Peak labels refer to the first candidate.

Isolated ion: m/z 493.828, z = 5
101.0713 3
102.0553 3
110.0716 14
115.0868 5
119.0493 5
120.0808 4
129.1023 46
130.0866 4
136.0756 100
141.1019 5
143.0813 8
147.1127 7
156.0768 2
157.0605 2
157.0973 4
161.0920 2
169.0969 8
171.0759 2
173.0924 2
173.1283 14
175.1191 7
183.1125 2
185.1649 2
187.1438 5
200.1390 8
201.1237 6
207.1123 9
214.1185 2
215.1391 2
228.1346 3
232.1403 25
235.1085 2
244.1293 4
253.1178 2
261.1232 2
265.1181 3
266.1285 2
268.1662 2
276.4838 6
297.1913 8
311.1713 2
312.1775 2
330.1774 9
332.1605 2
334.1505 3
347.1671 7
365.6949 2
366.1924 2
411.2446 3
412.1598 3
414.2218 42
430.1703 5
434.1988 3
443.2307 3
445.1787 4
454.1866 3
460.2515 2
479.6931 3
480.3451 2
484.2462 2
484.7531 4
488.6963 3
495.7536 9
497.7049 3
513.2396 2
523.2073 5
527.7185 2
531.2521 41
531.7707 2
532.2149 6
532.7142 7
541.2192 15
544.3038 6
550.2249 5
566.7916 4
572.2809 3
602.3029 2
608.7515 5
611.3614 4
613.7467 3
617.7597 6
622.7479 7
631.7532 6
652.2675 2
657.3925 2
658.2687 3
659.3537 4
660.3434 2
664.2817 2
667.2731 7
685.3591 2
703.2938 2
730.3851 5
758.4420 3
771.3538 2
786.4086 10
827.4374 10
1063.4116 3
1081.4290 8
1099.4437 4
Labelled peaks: 175.1191 (y1 +R) | 232.1403 (y2 +G) | 347.1671 (y3 +N[+0.9840]) | 434.1988 (y4 +S) | 531.2521 (y5 +P) | 266.1285 (y5++) | 659.3537 (y6 +K) | 330.1774 (y6++) | 730.3851 (y7 +A) | 365.6949 (y7++) | 244.1293 (y7+++) | 827.4374 (y8 +P) | 414.2218 (y8++) | 276.4838 (y8+++) | 495.7536 (y9++ +Y) | 566.7916 (y11++ +AA) | 602.3029 (y12++ +A) | 430.1703 (b3 +EYH) | 664.2817 (b5 +PH) | 1099.4437 (b10) | 550.2249 (b10++) | 631.7532 (b11++ +Y) | 667.2731 (b12++ +A) | 513.2396 (y5-H2O) | 412.1598 (b3-H2O) | 454.1866 (b8-H2O++) | 497.7049 (b9-H2O++) | 1081.4290 (b10-H2O) | 541.2192 (b10-H2O++) | 622.7479 (b11-H2O++) | 658.2687 (b12-H2O++) | 102.0553 (a1) | 265.1181 (a2) | 115.0868 (internal AA-CO) | 141.1019 (internal PA-CO) | 143.0813 (internal AA) | 169.0969 (internal PA) | 200.1390 (internal AK) | 207.1123 (internal YA-CO) | 214.1185 (internal AAA) | 235.1085 (internal YA) | 261.1232 (internal YP) | 297.1913 (internal PAK) | 332.1605 (internal AYP) | 460.2515 (internal YPAK) | 110.0716 (H immonium) | 136.0756 (Y immonium)
Candidate sequences:
1) EYHPHSSSSSYAAAYPAKPSN[+0.9840]GR	99%
Mods: deamidation on N21 | Chemical formula: C107H153N31O37 | Calculated mass: 2464.1044 Da | Explained intensity: 65% | Cleavages seen: 14 of 22 | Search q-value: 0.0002 | Protein match: QKR58E-1 (qkr58E-1, O44435) | Position in protein: 333-355 | Taxon: Drosophila melanogaster | Order taken from the database: E1-H3, P4-H5

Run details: This one is from Drosophila melanogaster. For digestion, trypsin was used. Spectra were recorded on Q Exactive using HCD fragmentation.